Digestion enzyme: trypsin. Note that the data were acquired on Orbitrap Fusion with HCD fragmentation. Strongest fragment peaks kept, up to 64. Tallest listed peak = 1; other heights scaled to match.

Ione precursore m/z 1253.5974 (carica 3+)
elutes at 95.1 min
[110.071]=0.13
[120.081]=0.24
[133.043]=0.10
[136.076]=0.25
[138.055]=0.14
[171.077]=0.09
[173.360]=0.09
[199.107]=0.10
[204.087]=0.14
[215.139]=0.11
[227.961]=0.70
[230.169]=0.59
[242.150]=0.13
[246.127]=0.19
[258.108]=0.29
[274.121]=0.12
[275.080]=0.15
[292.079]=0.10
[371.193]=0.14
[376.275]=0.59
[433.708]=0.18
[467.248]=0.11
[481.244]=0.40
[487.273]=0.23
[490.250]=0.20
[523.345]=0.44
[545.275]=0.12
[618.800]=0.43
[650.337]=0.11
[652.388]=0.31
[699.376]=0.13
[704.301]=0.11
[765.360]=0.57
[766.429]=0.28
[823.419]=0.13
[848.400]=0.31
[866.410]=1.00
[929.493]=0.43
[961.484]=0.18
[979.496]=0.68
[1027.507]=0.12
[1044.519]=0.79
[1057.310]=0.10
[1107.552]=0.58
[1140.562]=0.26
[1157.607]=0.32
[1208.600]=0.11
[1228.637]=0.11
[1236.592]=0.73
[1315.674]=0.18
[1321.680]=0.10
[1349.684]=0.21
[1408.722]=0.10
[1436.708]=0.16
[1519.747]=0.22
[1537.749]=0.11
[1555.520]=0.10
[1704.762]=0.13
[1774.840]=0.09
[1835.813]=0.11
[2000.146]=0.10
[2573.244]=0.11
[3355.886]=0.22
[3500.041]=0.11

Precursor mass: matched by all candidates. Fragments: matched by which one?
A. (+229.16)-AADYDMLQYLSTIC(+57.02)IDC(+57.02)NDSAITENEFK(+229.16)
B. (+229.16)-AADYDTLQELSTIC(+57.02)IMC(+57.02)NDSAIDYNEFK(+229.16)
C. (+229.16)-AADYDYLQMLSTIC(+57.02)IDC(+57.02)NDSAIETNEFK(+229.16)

Selected: B, (+229.16)-AADYDTLQELSTIC(+57.02)IMC(+57.02)NDSAIDYNEFK(+229.16).

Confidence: 0.99
Peak identities: 866.41 = b6, 1044.52 = y6, 1236.59 = b9, 979.50 = b7, 230.17 = whole tag, 376.28 = y1, 1107.55 = b8, 765.36 = b5, 523.35 = y2, 929.49 = y5, 1157.61 = y7, 848.40 = b6-H2O, 652.39 = y3, 258.11 = int. QE, 766.43 = y4, 136.08 = imm(Y), 120.08 = imm(F), 487.27 = b3, 1519.75 = b12-H2O, 1349.68 = b10, 246.13 = int. IC(+57.02)-CO, 961.48 = b7-H2O, 1315.67 = y9, 1436.71 = b11, 275.08 = int. C(+57.02)N, 371.19 = int. LQE, 242.15 = int. LQ, 1704.76 = y12, 274.12 = int. IC(+57.02), 1208.60 = a9, 1228.64 = y8, 1537.75 = b12, 215.14 = int. TL, 1835.81 = y13, 650.34 = b4, 1321.68 = a10, 133.04 = imm(C(cam)), 1408.72 = a11, 292.08 = int. MC(+57.02)